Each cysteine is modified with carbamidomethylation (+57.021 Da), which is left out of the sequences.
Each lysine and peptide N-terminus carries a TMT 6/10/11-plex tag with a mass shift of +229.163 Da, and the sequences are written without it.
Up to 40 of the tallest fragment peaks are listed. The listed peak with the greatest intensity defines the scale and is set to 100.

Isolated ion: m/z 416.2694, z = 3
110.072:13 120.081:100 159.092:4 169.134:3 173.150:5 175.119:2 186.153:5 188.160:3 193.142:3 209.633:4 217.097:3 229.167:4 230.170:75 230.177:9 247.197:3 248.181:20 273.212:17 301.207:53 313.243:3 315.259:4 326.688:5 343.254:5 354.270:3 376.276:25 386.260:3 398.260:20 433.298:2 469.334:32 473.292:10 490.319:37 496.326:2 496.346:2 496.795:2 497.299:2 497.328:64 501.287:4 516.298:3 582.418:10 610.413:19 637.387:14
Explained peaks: y1 +K = 376.276; y2 +N = 490.319; y3 +F = 637.387; b1 +A = 301.207; b2 +P = 398.260; b3 +V = 497.328; b4 +L = 610.413; y2-NH3 = 473.292; a1 = 273.212; a3 = 469.334; a4 = 582.418; immonium F = 120.081; cleaved tag = 230.170
Sequences that fit:
- APVLFNK, 0.99
Modified residues: only the fixed ones
Calculated monoisotopic mass: 1245.7851 Da
Precursor mass error: +1.0 ppm
Intensity explained: 80%
Bonds covered: 6 of 6
Precursor neutral mass: 1245.786 Da
Residues whose order the peaks leave open: none

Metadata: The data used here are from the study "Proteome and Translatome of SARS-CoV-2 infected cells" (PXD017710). The sample was sourced from Homo sapiens. Experimental condition: run type: fraction series; material: cells; fraction: 8. Proteins were digested with trypsin. Spectra were recorded on Q Exactive HF using HCD fragmentation.